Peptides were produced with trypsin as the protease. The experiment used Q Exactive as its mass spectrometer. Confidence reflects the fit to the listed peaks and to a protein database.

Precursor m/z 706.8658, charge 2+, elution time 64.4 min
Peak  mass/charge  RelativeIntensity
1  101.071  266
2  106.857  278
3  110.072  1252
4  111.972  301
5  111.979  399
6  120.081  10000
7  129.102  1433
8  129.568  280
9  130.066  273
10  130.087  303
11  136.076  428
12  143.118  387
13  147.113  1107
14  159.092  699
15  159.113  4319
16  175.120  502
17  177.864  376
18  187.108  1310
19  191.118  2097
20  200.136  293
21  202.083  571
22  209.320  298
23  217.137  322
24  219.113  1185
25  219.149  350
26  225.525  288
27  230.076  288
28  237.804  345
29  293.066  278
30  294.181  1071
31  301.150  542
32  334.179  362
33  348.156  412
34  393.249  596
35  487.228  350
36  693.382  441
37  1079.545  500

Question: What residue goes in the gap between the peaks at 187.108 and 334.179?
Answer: Observed 147.071, residue mass 147.068, matched to phenylalanine (F).

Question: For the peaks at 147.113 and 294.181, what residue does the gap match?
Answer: The two peaks differ by 147.068; this matches phenylalanine (F), residue mass 147.068.

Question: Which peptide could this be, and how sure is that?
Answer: {"SVFAEWSNVVFK": "99%"}

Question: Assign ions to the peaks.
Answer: 147.113 (y1), 294.181 (y2), 393.249 (y3), 1079.545 (y9), 187.108 (b2), 334.179 (b3), 129.102 (y1-H2O), 130.087 (y1-NH3), 159.113 (a2), 191.118 (int(FA-CO)), 202.083 (int(SN)), 219.113 (int(FA)), 301.150 (int(SNV)), 348.156 (int(FAE)), 487.228 (int(WSNV)), 120.081 (immonium F), 159.092 (immonium W)

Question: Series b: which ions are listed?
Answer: b2 and b3.

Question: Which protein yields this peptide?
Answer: Oligopeptide-binding protein oppA (TPE_2006, S5ZVY6, Treponema pedis), residues 154 to 165.

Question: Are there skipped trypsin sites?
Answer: There are none.